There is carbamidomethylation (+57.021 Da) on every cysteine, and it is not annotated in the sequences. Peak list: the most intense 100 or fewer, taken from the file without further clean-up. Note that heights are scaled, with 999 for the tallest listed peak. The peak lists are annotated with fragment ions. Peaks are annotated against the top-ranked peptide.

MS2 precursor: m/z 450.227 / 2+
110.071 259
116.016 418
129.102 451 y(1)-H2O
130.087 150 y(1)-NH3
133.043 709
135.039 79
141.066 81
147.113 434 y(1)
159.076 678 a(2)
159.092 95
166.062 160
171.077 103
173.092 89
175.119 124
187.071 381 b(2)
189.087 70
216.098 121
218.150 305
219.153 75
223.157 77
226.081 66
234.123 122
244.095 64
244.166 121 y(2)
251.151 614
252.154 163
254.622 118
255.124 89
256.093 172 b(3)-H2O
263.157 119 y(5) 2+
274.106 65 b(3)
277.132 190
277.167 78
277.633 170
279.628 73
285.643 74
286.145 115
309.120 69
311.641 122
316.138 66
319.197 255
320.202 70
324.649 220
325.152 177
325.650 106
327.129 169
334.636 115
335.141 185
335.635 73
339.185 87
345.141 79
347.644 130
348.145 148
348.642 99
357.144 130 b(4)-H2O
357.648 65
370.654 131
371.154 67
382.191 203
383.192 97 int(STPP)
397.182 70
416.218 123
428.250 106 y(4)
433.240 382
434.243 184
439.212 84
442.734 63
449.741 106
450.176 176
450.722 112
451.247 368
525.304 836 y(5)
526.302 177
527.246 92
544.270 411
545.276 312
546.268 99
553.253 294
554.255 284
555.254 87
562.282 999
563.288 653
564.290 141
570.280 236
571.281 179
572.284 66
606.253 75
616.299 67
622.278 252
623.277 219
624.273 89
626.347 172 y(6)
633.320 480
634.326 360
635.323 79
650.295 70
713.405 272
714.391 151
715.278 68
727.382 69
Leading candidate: DASTPPSPK, probability 0.99
Monoisotopic mass: 898.4396 Da; Bond coverage: 6 of 8; Organism: Mus musculus; Neutral mass: 898.439 Da; Peptide ends: one end was not made by the enzyme; Stretches of unproven order: D1-A2, P6-S7

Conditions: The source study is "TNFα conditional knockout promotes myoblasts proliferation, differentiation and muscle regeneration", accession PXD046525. The origin of the sample is Mus musculus. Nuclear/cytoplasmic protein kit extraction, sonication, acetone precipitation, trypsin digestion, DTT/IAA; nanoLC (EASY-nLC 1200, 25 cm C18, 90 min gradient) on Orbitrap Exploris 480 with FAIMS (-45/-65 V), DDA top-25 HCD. Sample conditions: material: primary myoblasts; genotype: floxed control (Tnf flox); time: 2 days differentiation; extract: cytoplasmic protein fraction. The digestion used trypsin. Instrument used: Orbitrap Exploris 480. Fragmentation used: HCD.